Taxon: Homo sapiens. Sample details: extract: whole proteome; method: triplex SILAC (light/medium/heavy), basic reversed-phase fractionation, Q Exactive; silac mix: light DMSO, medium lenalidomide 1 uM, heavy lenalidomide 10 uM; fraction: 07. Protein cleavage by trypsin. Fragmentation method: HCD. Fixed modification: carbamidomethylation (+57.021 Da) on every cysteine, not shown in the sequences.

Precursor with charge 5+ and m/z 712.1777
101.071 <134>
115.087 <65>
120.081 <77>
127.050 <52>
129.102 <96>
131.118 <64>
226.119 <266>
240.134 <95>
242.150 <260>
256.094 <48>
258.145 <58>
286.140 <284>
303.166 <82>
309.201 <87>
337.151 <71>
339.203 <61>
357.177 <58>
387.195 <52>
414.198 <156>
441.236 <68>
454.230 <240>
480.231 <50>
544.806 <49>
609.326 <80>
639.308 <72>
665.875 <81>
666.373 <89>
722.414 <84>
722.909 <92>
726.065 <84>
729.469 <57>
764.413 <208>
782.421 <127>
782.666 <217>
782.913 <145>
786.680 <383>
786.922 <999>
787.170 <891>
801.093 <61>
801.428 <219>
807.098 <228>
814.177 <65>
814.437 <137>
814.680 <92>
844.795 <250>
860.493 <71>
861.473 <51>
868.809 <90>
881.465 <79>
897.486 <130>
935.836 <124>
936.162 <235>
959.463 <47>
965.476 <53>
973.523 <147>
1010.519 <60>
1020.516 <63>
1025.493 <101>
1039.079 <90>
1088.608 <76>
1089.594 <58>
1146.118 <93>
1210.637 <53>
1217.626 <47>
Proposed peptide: GDIQPQLDSALQDVNDKYLLLEETEKQAVRK (confidence 99%)
PTMs: none; Elemental formula: C154H254N42O54; Error: +2.8 ppm; From protein: Protein MTSS 1 (MTSS1, O43312); Position in protein: 156-186; Residues the ladder does not order: G1-I3, P5-Q6, S9-A10, N15-K17, Y18-L19, E23-E25, K26-K31
Annotation: 101.07 (Q immonium), 129.10 (y1-H2O), 258.15 (a3), 286.14 (b3), 339.20 (int(IQP)), 357.18 (int(DIQ)), 414.20 (b4), 454.23 (int(DIQP)), 544.81 (y9^2), 609.33 (y10^2), 639.31 (b6), 665.88 (y11^2), 666.37 (y11^2 M+1), 722.41 (y12^2), 722.91 (y12^2 M+1), 726.07 (y18^3), 729.47 (y6), 764.41 (y19^3), 807.10 (y20^3), 844.80 (y21^3), 860.49 (y14^2), 897.49 (y23^3), 935.84 (y24^3), 973.52 (y25^3), 1025.49 (b10), 1039.08 (y17^2), 1088.61 (y9), 1146.12 (y19^2)